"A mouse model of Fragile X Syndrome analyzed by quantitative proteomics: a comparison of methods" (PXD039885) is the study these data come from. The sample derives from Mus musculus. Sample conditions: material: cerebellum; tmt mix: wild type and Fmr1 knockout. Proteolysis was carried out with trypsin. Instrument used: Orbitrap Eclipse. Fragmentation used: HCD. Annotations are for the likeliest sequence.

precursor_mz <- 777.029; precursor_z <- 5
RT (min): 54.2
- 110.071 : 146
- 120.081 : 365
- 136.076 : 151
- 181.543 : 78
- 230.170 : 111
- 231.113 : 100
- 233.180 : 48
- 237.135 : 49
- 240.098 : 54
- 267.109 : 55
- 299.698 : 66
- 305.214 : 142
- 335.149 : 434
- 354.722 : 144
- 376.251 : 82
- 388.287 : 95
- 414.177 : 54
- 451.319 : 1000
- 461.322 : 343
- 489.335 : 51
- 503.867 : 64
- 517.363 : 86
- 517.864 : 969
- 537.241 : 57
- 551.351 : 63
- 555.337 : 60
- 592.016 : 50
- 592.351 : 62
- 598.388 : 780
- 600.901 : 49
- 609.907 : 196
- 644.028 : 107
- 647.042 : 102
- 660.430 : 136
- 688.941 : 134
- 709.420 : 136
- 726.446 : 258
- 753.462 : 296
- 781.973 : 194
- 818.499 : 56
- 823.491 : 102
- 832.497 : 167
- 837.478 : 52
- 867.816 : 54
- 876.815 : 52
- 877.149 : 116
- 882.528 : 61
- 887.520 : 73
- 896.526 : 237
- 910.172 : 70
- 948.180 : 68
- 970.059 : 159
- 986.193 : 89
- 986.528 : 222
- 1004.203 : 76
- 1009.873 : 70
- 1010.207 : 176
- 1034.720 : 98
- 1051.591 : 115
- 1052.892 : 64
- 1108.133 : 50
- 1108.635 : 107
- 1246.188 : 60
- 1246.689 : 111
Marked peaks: 451.319: y_1 +K(+304.21), 598.388: y_2 +F, 299.698: y_2²⁺, 726.446: y_3 +Q, 376.251: b_1 +(+304.21)-A, 489.335: b_2 +L, 461.322: b_3²⁺ +K(+304.21), 1034.720: b_4 +L, 517.864: b_4²⁺, 609.907: b_6²⁺ +PS, 660.430: b_7²⁺ +T, 688.941: b_8²⁺ +G, 753.462: b_9²⁺ +E, 781.973: b_10²⁺ +G, 832.497: b_11²⁺ +T, 896.526: b_12²⁺ +Q, 970.059: b_13²⁺ +F, 1051.591: b_14²⁺ +Y, 1108.133: b_15²⁺ +L, 1246.188: b_17²⁺ +FE, 876.815: b_18³⁺ +H, 948.180: b_20³⁺ +VD, 986.193: b_21³⁺ +N, 1009.873: b_22³⁺ +A, 709.420: y_3-NH3, 837.478: y_4-NH3, 600.901: b_6-H2O²⁺, 823.491: b_11-H2O²⁺, 887.520: b_12-H2O²⁺, 237.135: int. HV, 267.109: int. EH, 414.177: int. FEH, 110.071: imm. H, 120.081: imm. F, 136.076: imm. Y, 305.214: cleaved tag, 877.149: b_18³⁺ isotope, 986.528: b_21³⁺ isotope, 1010.207: b_22³⁺ isotope, 1108.635: b_15²⁺ isotope, 1246.689: b_17²⁺ isotope
Ranked matches: {"(+304.21)-ALK(+304.21)LPSTGEGTQFYLFEHVDNAQQFK(+304.21)": 0.99}
Mods: a TMTpro tag on the N-terminus, a TMTpro tag on K3 and a TMTpro tag on K26 | Formula: C160[13C]21H277N37[15N]6O50 | Explained intensity: 79% | Bond coverage: 22 of 25 | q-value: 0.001 | Source protein: Heme oxygenase 2 (Hmox2, O70252) | Position in protein: 173-198 | Organism: Mus musculus | Observed mass: 3880.109 Da | Stretches of unproven order: P5-S6, F16-E17, V19-D20